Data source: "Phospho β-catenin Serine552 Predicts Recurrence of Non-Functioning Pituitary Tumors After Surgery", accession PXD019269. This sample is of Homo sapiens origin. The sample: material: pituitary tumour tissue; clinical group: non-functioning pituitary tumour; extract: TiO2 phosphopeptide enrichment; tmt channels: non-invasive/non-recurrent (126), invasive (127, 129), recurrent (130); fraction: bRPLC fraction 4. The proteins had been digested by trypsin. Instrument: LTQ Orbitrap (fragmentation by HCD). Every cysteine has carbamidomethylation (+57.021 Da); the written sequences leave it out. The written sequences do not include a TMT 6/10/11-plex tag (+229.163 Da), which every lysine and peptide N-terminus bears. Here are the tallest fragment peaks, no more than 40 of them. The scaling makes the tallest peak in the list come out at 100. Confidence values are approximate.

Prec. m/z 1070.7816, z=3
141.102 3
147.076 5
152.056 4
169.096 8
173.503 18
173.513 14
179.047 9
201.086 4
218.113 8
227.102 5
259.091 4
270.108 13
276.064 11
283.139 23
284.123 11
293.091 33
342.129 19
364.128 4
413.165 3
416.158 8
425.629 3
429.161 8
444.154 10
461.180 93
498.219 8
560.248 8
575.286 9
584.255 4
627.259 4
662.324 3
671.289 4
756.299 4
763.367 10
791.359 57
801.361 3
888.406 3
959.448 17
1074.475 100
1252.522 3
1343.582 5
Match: ESESEPADPGDVEEEEM[Oxidation]DSITEVPANC (0.95); or ESESEPADP[Oxidation]GDVEEEEMDSITEVPANC (0.05)
The peaks do not settle the modification site.
PTMs: oxidation on M17
Precursor error: +0.1 ppm
Cleavages seen: 13 of 26
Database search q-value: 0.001
Protein match: A-kinase anchor protein 13 (AKAP13, Q12802)
Location: 1522-1548
Precursor neutral mass: 3209.323 Da
Peak identities for the leading candidate: 179.047 = y1 | 293.091 = y2 | 364.128 = y3 | 461.180 = y4 | 560.248 = y5 | 1252.522 = y11 | 575.286 = b3 | 662.324 = b4 | 791.359 = b5 | 888.406 = b6 | 959.448 = b7 | 1074.475 = b8 | 1343.582 = b11 | 276.064 = y2-NH3 | 444.154 = y4-NH3 | 763.367 = a5 | 141.102 = int(PA-CO) | 169.096 = int(PA) | 227.102 = int(EP) | 259.091 = int(EE) | 270.108 = int(DPG) | 283.139 = int(PAN) | 284.123 = int(PAD) | 413.165 = int(EPAD) | 498.219 = int(PGDVE) | 627.259 = int(PGDVEE)